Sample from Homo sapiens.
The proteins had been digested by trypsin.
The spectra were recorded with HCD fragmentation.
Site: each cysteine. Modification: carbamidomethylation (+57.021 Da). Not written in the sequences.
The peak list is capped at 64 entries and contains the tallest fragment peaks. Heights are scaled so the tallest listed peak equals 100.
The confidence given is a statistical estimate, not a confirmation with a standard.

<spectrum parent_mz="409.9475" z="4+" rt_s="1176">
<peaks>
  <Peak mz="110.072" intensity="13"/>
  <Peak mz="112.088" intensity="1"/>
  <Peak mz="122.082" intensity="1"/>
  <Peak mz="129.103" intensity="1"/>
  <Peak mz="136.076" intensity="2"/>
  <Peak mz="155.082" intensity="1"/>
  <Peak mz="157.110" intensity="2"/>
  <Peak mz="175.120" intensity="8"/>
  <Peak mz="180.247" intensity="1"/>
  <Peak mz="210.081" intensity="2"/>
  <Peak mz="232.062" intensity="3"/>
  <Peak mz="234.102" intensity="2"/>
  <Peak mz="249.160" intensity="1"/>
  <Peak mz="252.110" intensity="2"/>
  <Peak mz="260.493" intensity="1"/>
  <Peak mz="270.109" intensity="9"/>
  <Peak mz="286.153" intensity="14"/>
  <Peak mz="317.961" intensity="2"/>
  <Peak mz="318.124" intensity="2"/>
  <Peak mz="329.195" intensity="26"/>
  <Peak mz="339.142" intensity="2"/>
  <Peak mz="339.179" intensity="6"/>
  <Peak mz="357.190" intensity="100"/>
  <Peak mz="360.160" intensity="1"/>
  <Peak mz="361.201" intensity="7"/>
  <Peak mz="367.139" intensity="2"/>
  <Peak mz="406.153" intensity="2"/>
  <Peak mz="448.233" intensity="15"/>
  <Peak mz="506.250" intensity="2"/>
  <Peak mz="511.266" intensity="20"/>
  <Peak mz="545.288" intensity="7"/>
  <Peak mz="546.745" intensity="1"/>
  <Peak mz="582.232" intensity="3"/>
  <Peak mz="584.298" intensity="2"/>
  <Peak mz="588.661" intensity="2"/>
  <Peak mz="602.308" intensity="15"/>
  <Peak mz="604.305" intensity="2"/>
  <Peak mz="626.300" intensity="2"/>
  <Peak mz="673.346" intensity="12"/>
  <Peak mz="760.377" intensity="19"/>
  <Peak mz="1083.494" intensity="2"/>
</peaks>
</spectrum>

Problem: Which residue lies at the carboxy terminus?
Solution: That is arginine (R).

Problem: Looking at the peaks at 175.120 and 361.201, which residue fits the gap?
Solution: The gap comes to 186.081. The residue that fits is tryptophan (W), residue mass 186.079.

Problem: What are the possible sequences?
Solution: {"REAPGN(+0.98)GGHSAGPSWR": "99%"}

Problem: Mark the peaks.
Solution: imm. H at 110.07 | imm. R-NH3 at 112.09 | PG internal at 155.08 | y(1)-H2O at 157.11 | y(1) at 175.12 | GGH internal at 252.11 | PGN(+0.98) internal at 270.11 | b(2) at 286.15 | a(3) at 329.20 | GGHS internal at 339.14 | b(3)-H2O at 339.18 | b(3) at 357.19 | y(2) at 361.20 | N(+0.98)GGH internal at 367.14 | y(3) at 448.23 | y(10)^2 at 506.25 | b(5) at 511.27 | y(4) at 545.29 | b(12)^2 at 546.75 | y(5)-H2O at 584.30 | y(5) at 602.31 | b(6) at 626.30 | y(6) at 673.35 | y(7) at 760.38

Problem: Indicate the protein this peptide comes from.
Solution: DNA oxidative demethylase ALKBH2 (ALKBH2, Q6NS38), residues 43 to 58.

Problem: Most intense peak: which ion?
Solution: The signal at m/z 357.190 is annotated b(3): the first 3 residues (REA), charge 1+.